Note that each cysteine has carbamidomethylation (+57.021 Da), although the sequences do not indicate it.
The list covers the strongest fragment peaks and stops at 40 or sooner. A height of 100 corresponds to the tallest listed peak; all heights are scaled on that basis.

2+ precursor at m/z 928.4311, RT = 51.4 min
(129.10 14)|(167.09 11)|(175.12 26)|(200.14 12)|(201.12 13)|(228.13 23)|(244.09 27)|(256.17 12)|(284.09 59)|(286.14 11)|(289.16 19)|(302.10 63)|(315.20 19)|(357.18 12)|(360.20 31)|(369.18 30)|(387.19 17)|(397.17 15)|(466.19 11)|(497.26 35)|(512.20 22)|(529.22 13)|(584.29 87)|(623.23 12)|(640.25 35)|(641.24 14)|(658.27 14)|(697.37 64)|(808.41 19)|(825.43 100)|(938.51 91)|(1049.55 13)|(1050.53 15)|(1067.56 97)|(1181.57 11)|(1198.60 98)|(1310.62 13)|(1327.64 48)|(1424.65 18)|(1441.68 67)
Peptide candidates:
1. EGDLNEMEIQLSHANR (secure)
Chemical formula: C75H122N24O29S; Calculated mass: 1854.8530 Da; Error: -2.9 ppm; Share of listed intensity explained: 90%; Bonds covered: 13 of 15; Measured neutral mass: 1854.848 Da; Stretches of unproven order: E1-D3
Marked peaks: y1 175.12, y2 289.16, y3 360.20, y4 497.26, y5 584.29, y6 697.37, y7 825.43, y8 938.51, y9 1067.56, y10 1198.60, y11 1327.64, y12 1441.68, b3 302.10, b5 529.22, b6 658.27, y7-NH3 808.41, y9-H2O 1049.55, y9-NH3 1050.53, y10-NH3 1181.57, y11-NH3 1310.62, y12-NH3 1424.65, b3-H2O 284.09, b4-H2O 397.17, b5-NH3 512.20, b6-H2O 640.25, b6-NH3 641.24, int. LN-CO 200.14, int. LS 201.12, int. LN 228.13, int. NE 244.09, int. GDL 286.14, int. LNE 357.18

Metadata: The specimen is from Homo sapiens. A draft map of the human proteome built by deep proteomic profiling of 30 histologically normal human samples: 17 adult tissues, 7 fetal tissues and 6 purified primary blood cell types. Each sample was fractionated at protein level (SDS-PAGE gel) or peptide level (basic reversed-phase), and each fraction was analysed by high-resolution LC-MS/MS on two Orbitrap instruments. The sample: clinical group: histologically normal; time: adult; material: heart; extract: basic reversed-phase peptide fractionation; method: basic reversed-phase fractionation, LTQ Orbitrap Elite; fraction: 23. The technique used to fragment the peptides was HCD.